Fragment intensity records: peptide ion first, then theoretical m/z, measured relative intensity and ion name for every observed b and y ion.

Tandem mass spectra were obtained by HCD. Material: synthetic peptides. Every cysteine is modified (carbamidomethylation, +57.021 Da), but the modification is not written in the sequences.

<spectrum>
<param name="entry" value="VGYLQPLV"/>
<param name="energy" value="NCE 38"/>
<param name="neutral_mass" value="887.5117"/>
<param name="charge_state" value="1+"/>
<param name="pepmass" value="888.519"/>
<MZ>118.086 157.097 231.170 320.160 328.223 433.245 456.282 561.303</MZ>
<height>0.7 5.7 24.7 100.0 20.7 8.7 1.2 1.9</height>
<ann>"y1" "b2" "y2" "b3" "y3" "b4" "y4" "b5"</ann>
</spectrum>

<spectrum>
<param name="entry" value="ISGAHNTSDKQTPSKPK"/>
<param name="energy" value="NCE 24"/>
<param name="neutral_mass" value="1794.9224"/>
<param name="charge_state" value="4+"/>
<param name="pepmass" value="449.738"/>
<MZ>147.113 201.123 233.624 244.166 278.676 290.646 329.200 393.229 414.202 457.277 459.293 489.923 513.602 518.262 532.609 550.613 556.345 558.306 561.620 608.830 657.393 665.852 734.381 785.452</MZ>
<height>0.2 3.8 0.6 1.7 1.5 0.4 0.5 1.1 0.5 1.6 0.4 2.6 1.7 0.6 27.4 0.9 5.5 1.1 100.0 1.5 2.9 2.2 1.2 1.3</height>
<ann>"y1" "b2" "b5^2" "y2" "y5^2" "b6^2" "y6^2" "y7^2" "b12^3" "y8^2" "y4" "y13^3" "y14^3" "b15^3" "y15^3" "b16^3" "y5" "y10^2" "y16^3" "y11^2" "y6" "y12^2" "y13^2" "y7"</ann>
</spectrum>

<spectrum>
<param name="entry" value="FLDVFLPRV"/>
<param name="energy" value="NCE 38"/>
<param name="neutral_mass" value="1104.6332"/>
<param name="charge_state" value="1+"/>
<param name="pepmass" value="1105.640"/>
<MZ>261.160 274.187 371.240 376.187 475.255 484.324 622.324 631.393 730.461 735.408 845.488 988.561</MZ>
<height>27.8 1.7 25.9 100.0 31.3 6.9 9.0 49.7 65.7 2.3 2.2 2.2</height>
<ann>"b2" "y2" "y3" "b3" "b4" "y4" "b5" "y5" "y6" "b6" "y7" "b8"</ann>
</spectrum>

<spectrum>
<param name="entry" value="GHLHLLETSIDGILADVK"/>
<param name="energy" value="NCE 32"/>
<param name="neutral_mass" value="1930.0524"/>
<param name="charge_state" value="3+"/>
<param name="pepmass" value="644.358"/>
<MZ>147.113 195.088 223.119 246.181 279.661 308.172 336.203 361.208 400.724 432.245 445.231 451.248 494.764 545.329 551.306 558.315 608.820 637.330 658.413 671.399 693.872 715.435 800.441 812.451 830.462 901.489 943.546 988.521 1030.578 1131.626 1216.632 1260.668 1273.654 1373.752</MZ>
<height>12.5 9.4 0.8 24.6 6.4 8.1 12.3 14.4 32.9 21.2 18.2 19.4 14.6 40.9 3.3 33.0 6.4 10.9 9.0 25.1 3.5 51.6 25.6 3.8 100.0 8.0 19.0 15.4 12.4 6.9 1.7 2.9 6.5 1.1</height>
<ann>"y1" "b2" "b4^2" "y2" "b5^2" "b3" "b6^2" "y3" "b7^2" "y4" "b4" "b8^2" "b9^2" "y5" "b10^2" "b5" "b11^2" "b12^2" "y6" "b6" "b13^2" "y7" "b7" "y15^2" "y8" "b8" "y9" "b9" "y10" "y11" "b11" "y12" "b12" "y13"</ann>
</spectrum>

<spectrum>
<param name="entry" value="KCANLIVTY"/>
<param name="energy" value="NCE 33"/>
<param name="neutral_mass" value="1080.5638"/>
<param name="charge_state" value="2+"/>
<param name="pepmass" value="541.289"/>
<MZ>182.081 283.129 289.133 294.152 350.694 360.170 382.197 400.228 450.752 474.213 587.297 700.381 799.449 900.497</MZ>
<height>79.2 100.0 2.8 3.0 5.1 3.4 3.3 1.0 4.7 11.3 79.3 69.3 41.6 7.5</height>
<ann>"y1" "y2" "b2" "b5^2" "b6^2" "b3" "y3" "b7^2" "b8^2" "b4" "b5" "b6" "b7" "b8"</ann>
</spectrum>

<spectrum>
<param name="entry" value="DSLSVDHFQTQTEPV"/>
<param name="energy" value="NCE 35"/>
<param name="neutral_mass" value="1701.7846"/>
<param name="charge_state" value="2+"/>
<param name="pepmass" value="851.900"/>
<MZ>118.086 203.066 215.139 316.150 403.182 617.278 680.312 754.337 802.394 901.405 1029.464 1086.521 1130.511 1258.570 1359.618</MZ>
<height>2.9 2.5 100.0 1.4 2.6 1.2 0.9 8.2 1.5 8.0 8.9 1.7 3.2 2.4 1.1</height>
<ann>"y1" "b2" "y2" "b3" "b4" "b6" "b12^2" "b7" "y7" "b8" "b9" "y9" "b10" "b11" "b12"</ann>
</spectrum>

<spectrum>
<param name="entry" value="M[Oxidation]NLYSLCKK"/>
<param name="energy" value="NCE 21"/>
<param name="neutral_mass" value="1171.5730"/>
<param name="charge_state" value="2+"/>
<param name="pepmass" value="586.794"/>
<MZ>147.113 262.086 275.208 375.170 435.238 538.233 548.323 625.265 635.354 798.418 898.380 911.502 1025.545</MZ>
<height>13.1 51.6 8.5 81.0 8.1 16.1 10.5 2.9 45.5 100.0 4.0 33.4 10.4</height>
<ann>"y1" "b2" "y2" "b3" "y3" "b4" "y4" "b5" "y5" "y6" "b7" "y7" "y8"</ann>
</spectrum>